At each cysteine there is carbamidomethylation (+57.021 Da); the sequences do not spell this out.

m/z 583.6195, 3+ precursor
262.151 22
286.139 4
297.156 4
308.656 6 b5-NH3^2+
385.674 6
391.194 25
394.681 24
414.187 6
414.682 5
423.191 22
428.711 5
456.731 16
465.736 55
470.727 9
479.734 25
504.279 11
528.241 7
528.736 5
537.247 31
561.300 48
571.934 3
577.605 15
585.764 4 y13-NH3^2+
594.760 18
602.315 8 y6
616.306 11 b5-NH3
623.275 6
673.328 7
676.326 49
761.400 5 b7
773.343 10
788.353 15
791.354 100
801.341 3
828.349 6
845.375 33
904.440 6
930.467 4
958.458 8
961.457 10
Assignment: YRELAAGAGEEPSSSPK [60%]
Precursor neutral mass: 1747.837 Da
Probable co-eluting peptide: KRDTDGDGLDDGLESR, charge 3, m/z 583.61; its peaks: 262.151 is y2; 391.194 is y3; 504.279 is y4; 561.300 is y5; 673.328 is b6; 676.326 is y6; 788.353 is b7; 791.354 is y7; 845.375 is b8; 904.440 is y8; 958.458 is b9; 961.457 is y9

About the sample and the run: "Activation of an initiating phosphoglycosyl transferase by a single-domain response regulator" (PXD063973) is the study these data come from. Sample organism: Myxococcus xanthus DK 1622. The study asks how the phosphorylated single-domain response regulator EpsW activates exopolysaccharide biosynthesis in Myxococcus xanthus. It compares whole-cell proteomes of an epsW deletion mutant and wild type, and uses MiniTurbo proximity labelling (mTurbo-EpsW versus an sfGFP-mTurbo control) in wild type, difE and difD difG mutant backgrounds to find EpsW interaction partners. Cells grown exponentially in 1% CTT broth; whole-cell SLS lysis, trypsin digest and DIA, or biotin labelling, streptavidin pull-down and on-bead digest with DDA; nanoLC C18, Orbitrap Exploris 480, HCD. Digestion: trypsin. MS instrument: Orbitrap Exploris 480 | fragmentation: HCD.